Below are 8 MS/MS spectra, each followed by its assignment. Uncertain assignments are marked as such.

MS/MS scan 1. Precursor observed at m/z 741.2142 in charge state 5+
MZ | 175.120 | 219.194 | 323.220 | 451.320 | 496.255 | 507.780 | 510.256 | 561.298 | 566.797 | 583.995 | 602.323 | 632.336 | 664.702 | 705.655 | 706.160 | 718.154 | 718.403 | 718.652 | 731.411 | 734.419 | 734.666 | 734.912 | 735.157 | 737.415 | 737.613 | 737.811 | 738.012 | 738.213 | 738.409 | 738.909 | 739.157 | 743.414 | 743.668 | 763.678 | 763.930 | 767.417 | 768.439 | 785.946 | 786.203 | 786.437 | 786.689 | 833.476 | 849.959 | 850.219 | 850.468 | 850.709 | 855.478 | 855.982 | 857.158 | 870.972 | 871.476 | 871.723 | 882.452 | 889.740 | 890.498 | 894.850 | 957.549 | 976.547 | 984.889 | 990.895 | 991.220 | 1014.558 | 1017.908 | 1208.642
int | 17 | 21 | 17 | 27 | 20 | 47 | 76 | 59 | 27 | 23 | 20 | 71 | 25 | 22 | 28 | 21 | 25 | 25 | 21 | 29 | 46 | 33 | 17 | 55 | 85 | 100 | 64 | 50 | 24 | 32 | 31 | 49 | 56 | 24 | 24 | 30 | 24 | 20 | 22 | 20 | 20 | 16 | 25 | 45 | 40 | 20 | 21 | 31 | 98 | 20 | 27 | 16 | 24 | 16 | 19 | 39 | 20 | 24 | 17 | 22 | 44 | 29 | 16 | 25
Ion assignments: y(1) +R (175.120), y(5) (561.298), y(6) +A (632.336), y(7) +V (731.411), y(16)(2+) (855.478), y(18)(2+) +LE (976.547), y(20)(3+) +NK[iTRAQ8plex] (833.476), y(21)(3+) +A (857.158), y(22)(3+) +I (894.850), b(4) (767.417), b(5) +D (882.452), b(6)(2+) +H (510.256), b(7)(2+) +I (566.797), b(8)(2+) +A (602.323), b(10)(3+) +NK[iTRAQ8plex] (583.995), b(12)(3+) +LE (664.702), b(21)(3+) (990.895), precursor-H2O(5+) (737.415), precursor-NH3(5+) (737.613), precursor-NH3(5+) 13C (737.811), precursor-NH3(5+) 13C2 (738.012), precursor-NH3(5+) 13C3 (738.213), y(16)(2+) 13C (855.982)
Proposed sequence: [iTRAQ8plex]-TFVDDHIANK[iTRAQ8plex]LEPLRLPETATVASALDR via the M+1 peak [more likely than not, 75%] or [iTRAQ8plex]-TFVDDHIAN[Deamidated]K[iTRAQ8plex]LEPLRLPETATVASALDR [less likely, 15%]
Source protein: phosphoribosylformylglycinamidine synthase (PHATRDRAFT_17772, B7FQE5)
Location: 629-656
Precursor neutral mass: 3701.035 Da (M+1 peak)

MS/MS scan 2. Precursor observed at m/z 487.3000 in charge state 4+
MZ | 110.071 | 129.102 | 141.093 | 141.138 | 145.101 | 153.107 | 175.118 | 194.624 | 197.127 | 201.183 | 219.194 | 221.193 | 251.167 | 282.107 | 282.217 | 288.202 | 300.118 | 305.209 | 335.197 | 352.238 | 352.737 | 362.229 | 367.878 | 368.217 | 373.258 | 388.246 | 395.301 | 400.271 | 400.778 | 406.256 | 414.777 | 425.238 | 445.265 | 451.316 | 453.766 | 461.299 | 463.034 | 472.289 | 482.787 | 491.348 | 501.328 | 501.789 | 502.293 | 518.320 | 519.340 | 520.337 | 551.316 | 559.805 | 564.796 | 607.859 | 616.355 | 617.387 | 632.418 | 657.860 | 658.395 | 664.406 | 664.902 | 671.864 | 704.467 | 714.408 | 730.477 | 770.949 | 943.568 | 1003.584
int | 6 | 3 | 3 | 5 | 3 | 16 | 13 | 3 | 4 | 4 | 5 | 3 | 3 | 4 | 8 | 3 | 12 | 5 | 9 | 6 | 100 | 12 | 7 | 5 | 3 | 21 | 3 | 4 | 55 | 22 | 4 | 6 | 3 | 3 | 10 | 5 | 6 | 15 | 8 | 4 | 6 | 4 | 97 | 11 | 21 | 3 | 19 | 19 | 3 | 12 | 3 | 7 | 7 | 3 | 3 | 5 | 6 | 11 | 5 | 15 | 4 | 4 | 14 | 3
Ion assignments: y(1) +R (175.118), y(2) +L (288.202), y(5)(2+) +K[iTRAQ8plex]DE (482.787), y(6)(2+) +H (551.316), y(6)(3+) (367.878), y(7)(2+) +L (607.859), y(8)(2+) +L (664.406), b(1) +[iTRAQ8plex]-G (362.229), b(2) +V (461.299), b(3) +G (518.320), b(4) +V (617.387), b(5) +L (730.477), H immonium (110.071), whole tag (305.209), y(8)(2+) 13C (664.902)
Proposed sequence: [iTRAQ8plex]-GVGVLLHK[iTRAQ8plex]DELR via the M+2 peak [almost certain, 99%]
Modifications: an iTRAQ 8-plex tag on the N-terminus and an iTRAQ 8-plex tag on K8
Elemental formula: C73[13C]14H150N24[15N]2O23
Share of listed intensity explained: 18%
Cleavages seen: 9 of 11
Source protein: 116 kDa U5 small nuclear ribonucleoprotein component (PHATRDRAFT_45319, B7FX99)
Location: 426-437
Precursor neutral mass: 1945.171 Da (M+2 peak)

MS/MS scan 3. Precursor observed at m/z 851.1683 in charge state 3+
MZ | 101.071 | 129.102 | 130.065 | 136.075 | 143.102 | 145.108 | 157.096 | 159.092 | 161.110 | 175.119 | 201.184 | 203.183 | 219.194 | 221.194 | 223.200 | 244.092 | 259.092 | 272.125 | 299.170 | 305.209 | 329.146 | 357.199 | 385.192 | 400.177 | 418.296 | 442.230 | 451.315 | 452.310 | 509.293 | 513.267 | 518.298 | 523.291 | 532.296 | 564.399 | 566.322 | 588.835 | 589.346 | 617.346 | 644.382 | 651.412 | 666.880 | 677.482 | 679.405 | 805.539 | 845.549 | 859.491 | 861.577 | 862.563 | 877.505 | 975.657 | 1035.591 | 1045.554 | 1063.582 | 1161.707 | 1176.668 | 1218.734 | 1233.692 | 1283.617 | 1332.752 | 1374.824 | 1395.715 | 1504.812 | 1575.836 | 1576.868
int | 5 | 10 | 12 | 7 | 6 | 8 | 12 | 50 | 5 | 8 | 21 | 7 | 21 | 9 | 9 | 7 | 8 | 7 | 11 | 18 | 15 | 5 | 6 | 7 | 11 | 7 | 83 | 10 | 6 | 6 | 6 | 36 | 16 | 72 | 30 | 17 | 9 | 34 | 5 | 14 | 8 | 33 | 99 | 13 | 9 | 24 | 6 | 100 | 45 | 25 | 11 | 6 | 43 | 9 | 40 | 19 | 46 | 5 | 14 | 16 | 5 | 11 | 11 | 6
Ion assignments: y(1) +K[iTRAQ8plex] (451.315), y(2) +L (564.399), y(3) +L (677.482), y(4) +Q (805.539), y(5) +G (862.563), y(6) +I (975.657), y(8) +DA (1161.707), y(9) +G (1218.734), y(11) +GV (1374.824), b(2) +[iTRAQ8plex]-FN (566.322), b(3) +L (679.405), b(5) +PT (877.505), b(6) +W (1063.582), b(7) +L (1176.668), b(8) +G (1233.692), b(9) +V (1332.752), b(11) +GD (1504.812), b(12) +A (1575.836), y(5)-NH3 (845.549), b(5)-H2O (859.491), a(3) (651.412), a(6) (1035.591), internal GV-CO (129.102), internal GV (157.096), internal GDA (244.092), internal VGD (272.125), internal IGQ (299.170), internal GVGD (329.146), Q immonium (101.071), W immonium (159.092), whole tag (305.209)
Proposed sequence: [iTRAQ8plex]-FNLPTWLGVGDAIGQLLK[iTRAQ8plex] via the M+1 peak [almost certain, 99%]
Modifications: an iTRAQ 8-plex tag on the N-terminus and an iTRAQ 8-plex tag on K18
Elemental formula: C106[13C]14H192N28[15N]2O30
Share of listed intensity explained: 73%
Cleavages seen: 15 of 17
Source protein: phosphoenolpyruvate carboxylase (ptpepc2, F1SXA2)
Location: 853-870
Precursor neutral mass: 2550.483 Da (M+1 peak)

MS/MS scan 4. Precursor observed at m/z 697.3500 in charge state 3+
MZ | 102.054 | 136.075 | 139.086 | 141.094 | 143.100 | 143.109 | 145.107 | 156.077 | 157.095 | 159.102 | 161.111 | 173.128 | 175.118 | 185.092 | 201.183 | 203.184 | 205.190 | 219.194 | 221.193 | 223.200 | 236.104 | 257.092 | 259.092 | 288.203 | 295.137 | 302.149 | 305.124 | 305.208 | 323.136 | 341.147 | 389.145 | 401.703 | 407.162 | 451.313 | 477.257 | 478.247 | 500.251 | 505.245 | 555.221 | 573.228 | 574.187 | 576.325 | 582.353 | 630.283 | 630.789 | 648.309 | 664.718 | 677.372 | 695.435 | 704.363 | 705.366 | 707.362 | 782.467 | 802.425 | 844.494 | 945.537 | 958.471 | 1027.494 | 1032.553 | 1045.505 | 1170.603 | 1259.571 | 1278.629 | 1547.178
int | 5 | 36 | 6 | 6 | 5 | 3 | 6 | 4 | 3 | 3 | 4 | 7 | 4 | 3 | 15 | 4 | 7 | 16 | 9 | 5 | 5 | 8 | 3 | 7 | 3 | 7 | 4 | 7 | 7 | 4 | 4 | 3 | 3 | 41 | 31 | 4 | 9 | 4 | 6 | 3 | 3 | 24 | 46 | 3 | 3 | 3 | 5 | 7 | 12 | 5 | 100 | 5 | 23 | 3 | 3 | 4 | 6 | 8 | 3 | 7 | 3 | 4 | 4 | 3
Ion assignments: y(1) +K[iTRAQ8plex] (451.313), y(2) +M (582.353), y(3) +L (695.435), y(4) +S (782.467), y(5) +Y (945.537), y(6) +S (1032.553), b(2) +[iTRAQ8plex]-GD (477.257), b(3) +V (576.325), b(4) +E (705.366), b(5) +P (802.425), b(7)-H3PO4 (958.471), b(8)-H3PO4 (1045.505), a(4) (677.372), E immonium (102.054), Y immonium (136.075), whole tag (305.208)
Proposed sequence: [iTRAQ8plex]-GDVEPS[Phospho]SSYSLMK[iTRAQ8plex] via the M+2 peak [about even, 55%] or [iTRAQ8plex]-GDVEPSS[Phospho]SYSLMK[iTRAQ8plex] via the M+2 peak [about even, 40%]
Source protein: Uncharacterized protein (PTTT1_LOCUS46779, A0A8J9SF28)
Location: 60-72
Precursor neutral mass: 2089.028 Da (M+2 peak)

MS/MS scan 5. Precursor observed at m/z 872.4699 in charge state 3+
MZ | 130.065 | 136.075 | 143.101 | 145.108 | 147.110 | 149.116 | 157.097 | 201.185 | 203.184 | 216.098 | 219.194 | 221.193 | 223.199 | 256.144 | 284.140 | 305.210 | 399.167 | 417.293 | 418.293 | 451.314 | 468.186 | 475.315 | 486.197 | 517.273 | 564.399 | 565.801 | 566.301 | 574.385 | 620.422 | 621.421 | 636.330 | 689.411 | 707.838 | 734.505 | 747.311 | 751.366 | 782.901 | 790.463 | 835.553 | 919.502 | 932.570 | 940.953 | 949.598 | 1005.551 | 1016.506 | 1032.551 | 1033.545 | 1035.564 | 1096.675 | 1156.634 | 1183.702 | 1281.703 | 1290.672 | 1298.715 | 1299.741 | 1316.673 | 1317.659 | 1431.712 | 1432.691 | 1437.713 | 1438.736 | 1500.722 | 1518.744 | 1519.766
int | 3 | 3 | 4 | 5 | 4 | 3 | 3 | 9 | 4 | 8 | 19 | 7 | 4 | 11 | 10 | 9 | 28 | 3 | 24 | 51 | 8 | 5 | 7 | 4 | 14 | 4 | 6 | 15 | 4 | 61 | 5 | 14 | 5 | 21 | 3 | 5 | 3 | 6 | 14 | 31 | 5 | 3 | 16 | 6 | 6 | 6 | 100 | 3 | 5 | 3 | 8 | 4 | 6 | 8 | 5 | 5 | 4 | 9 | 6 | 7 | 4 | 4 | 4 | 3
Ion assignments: y(1) +K[iTRAQ8plex] (451.314), y(2) +I (564.399), y(3) +G (621.421), y(4) +L (734.505), y(5) +T (835.553), y(6) +N (949.598), y(7) +F (1096.675), y(8) +S (1183.702), y(9) +D (1298.715), b(1) +[iTRAQ8plex]-L (418.293), b(2) +G (475.315), b(3) +V (574.385), b(4) +D (689.411), b(5) +T (790.463), b(6) +E (919.502), b(7) +N (1033.545), b(9) +PW (1316.673), b(10) +D (1431.712), b(11) +S (1518.744), y(6)-NH3 (932.570), y(9)-NH3 (1281.703), b(7)-NH3 (1016.506), b(11)-H2O (1500.722), a(7) (1005.551), internal GV (157.097), internal NT (216.098), internal PW-CO (256.144), internal PW (284.140), internal PWD (399.167), internal PWDS (486.197), internal PWDSFN (747.311), whole tag (305.210)
Proposed sequence: [iTRAQ8plex]-LGVDTENPWDSFNTLGIK[iTRAQ8plex] via the M+1 peak [almost certain, 99%]
Modifications: an iTRAQ 8-plex tag on the N-terminus and an iTRAQ 8-plex tag on K18
Elemental formula: C104[13C]14H184N28[15N]2O36
Share of listed intensity explained: 76%
Cleavages seen: 16 of 17
Source protein: Prolyl 4-hydroxylase alpha subunit domain-containing protein (PHATRDRAFT_42426, B7FR90)
Location: 430-447
Precursor neutral mass: 2614.388 Da (M+1 peak)

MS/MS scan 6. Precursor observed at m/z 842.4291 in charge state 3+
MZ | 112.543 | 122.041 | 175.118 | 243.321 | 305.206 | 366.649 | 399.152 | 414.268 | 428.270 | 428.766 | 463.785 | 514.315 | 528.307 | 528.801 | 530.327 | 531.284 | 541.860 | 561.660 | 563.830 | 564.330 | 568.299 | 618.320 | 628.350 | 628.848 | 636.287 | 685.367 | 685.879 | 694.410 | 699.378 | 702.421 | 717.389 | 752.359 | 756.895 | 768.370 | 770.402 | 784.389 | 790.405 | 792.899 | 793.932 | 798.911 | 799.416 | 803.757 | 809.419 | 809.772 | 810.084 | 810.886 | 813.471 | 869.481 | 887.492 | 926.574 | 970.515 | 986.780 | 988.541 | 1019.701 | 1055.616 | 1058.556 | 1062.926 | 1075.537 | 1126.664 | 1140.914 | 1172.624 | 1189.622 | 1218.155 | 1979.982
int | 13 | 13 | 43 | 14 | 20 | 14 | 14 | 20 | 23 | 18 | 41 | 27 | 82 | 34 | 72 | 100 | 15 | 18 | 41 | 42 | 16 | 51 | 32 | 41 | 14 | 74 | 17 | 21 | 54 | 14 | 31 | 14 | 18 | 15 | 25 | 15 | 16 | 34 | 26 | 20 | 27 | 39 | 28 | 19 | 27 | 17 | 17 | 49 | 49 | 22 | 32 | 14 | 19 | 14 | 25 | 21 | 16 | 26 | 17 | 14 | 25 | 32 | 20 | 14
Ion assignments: y(1) +R (175.118), y(5) (531.284), y(6) +S (618.320), y(7) +V (717.389), y(9) +GI (887.492), y(10) +T (988.541), b(5)(2+) (428.270), b(6) +A (926.574), b(6)(2+) (463.785), b(7) +E (1055.616), b(7)(2+) (528.307), b(8) +A (1126.664), b(8)(2+) (563.830), b(9)(2+) +E (628.350), b(10)(2+) +N (685.367), y(7)-H2O (699.378), y(9)-H2O (869.481), y(10)-H2O (970.515), b(2)-H2O (530.327), b(12)-H3PO4(2+) (770.402), b(12)-NH3(2+) (810.886), b(13)-H3PO4(2+) (798.911), b(8)(2+) 13C (564.330), b(9)(2+) 13C (628.848), b(13)-H3PO4(2+) 13C (799.416)
Proposed sequence: [iTRAQ8plex]-RSPPLAEAENS[Phospho]TGIVSPSTAR via the M+1 peak [highly likely, 90%] or [iTRAQ8plex]-RSPPLAEAENST[Phospho]GIVSPSTAR via the M+1 peak [less likely, 10%]
Modifications: an iTRAQ 8-plex tag on the N-terminus and phosphorylation on S11
Elemental formula: C96[13C]7H175N31[15N]O39P
Share of listed intensity explained: 57%
Cleavages seen: 12 of 20
Source protein: Uncharacterized protein (PHATRDRAFT_42689, B7FP70)
Location: 426-446
Precursor neutral mass: 2524.265 Da (M+1 peak)

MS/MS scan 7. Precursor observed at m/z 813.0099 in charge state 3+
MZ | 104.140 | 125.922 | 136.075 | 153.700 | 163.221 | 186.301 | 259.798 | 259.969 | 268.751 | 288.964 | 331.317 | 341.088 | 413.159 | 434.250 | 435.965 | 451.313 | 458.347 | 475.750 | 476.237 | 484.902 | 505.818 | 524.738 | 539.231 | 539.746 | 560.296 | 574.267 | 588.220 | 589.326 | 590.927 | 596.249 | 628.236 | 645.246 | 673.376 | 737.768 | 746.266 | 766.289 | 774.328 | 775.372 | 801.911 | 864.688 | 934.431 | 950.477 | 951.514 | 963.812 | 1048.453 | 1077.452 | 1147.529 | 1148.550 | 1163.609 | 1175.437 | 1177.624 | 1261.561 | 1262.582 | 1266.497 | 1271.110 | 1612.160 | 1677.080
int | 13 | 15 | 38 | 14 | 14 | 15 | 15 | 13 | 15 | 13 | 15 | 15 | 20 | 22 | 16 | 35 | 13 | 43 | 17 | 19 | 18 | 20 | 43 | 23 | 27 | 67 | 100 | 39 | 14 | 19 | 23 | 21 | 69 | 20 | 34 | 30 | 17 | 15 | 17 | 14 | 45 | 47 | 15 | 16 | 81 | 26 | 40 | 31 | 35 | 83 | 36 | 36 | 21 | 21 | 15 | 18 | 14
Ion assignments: y(3) +S[Phospho]AR (413.159), y(5) +WM[Oxidation] (746.266), y(9) (1175.437), y(9)(2+) (588.220), y(10)(2+) +N (645.246), b(1) +[iTRAQ8plex]-E (434.250), b(5) (934.431), b(6) +N (1048.453), b(7) +V (1147.529), b(8) +N (1261.561), y(9)-H3PO4 (1077.452), y(9)-H3PO4(2+) (539.231), y(10)-H3PO4(2+) (596.249), b(3)-H3PO4 (560.296), b(4)-H3PO4 (673.376), b(6)-H3PO4 (950.477), b(8)-H3PO4 (1163.609), Y immonium (136.075)
Proposed sequence: [iTRAQ8plex]-EGS[Phospho]LYNVNPSNMWM[Oxidation]S[Phospho]AR via the M+1 peak [more likely than not, 80%] or [iTRAQ8plex]-EGSLY[Phospho]NVNPSNMWM[Oxidation]S[Phospho]AR via the M+1 peak [less likely, 10%]
Source protein: Uncharacterized protein (PTTT1_LOCUS7051, A0A8J9TEV8)
Location: 47-63
Precursor neutral mass: 2436.008 Da (M+1 peak)

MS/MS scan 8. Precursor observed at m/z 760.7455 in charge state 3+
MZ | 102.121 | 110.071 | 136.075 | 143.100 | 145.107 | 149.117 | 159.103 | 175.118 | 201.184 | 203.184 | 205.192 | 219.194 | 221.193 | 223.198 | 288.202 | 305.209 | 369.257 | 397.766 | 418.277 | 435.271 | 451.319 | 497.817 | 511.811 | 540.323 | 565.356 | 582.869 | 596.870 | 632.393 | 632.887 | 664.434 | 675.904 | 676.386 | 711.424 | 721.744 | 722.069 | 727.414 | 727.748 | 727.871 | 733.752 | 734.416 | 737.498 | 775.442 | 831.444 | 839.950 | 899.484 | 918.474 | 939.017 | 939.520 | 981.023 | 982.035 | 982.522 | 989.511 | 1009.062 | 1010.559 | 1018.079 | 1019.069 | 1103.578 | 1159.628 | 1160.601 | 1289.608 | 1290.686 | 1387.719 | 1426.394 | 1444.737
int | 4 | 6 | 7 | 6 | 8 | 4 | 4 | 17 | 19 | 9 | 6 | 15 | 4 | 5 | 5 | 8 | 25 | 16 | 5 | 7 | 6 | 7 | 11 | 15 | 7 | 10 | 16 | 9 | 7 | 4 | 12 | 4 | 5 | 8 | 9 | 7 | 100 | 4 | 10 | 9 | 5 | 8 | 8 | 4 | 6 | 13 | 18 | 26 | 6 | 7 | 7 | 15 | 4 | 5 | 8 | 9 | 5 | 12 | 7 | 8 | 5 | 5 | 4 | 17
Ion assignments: y(1) +R (175.118), y(2) +L (288.202), y(3) +F (435.271), b(1)(2+) +[iTRAQ8plex]-K[iTRAQ8plex] (369.257), b(2)(2+) +G (397.766), b(4)(2+) +PM (511.811), b(5)(2+) +G (540.323), b(6)(2+) +L (596.870), b(7)(2+) +A (632.393), b(8)(2+) +S (675.904), b(9)(2+) +A (711.424), b(10)(2+) +Q (775.442), y(7)-H3PO4 (831.444), y(8)-H3PO4 (918.474), y(9)-H3PO4 (989.511), y(11)-H3PO4 (1159.628), y(12)-H3PO4 (1290.686), y(13)-H3PO4 (1387.719), y(14)-H3PO4 (1444.737), precursor-H3PO4(3+) (727.748), whole tag (305.209)
Proposed sequence: [iTRAQ8plex]-K[iTRAQ8plex]GPMGLASAQQS[Phospho]FLR via the M+1 peak [almost certain, 99%]
Modifications: an iTRAQ 8-plex tag on the N-terminus, an iTRAQ 8-plex tag on K1 and phosphorylation on S12
Elemental formula: C83[13C]14H164N27[15N]2O29PS
Share of listed intensity explained: 50%
Cleavages seen: 12 of 14
Source protein: WW domain-containing protein (PTTT1_LOCUS11486, A0A8J9X1E9)
Location: 47-61
Precursor neutral mass: 2279.215 Da (M+1 peak)

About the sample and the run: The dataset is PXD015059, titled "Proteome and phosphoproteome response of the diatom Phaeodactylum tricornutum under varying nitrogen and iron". Material from Phaeodactylum tricornutum was analysed. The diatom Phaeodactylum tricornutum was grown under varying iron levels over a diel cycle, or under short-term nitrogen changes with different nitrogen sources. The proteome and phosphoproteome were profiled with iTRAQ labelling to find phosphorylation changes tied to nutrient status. The peptides result from digestion with trypsin. MS used: LTQ Orbitrap Velos.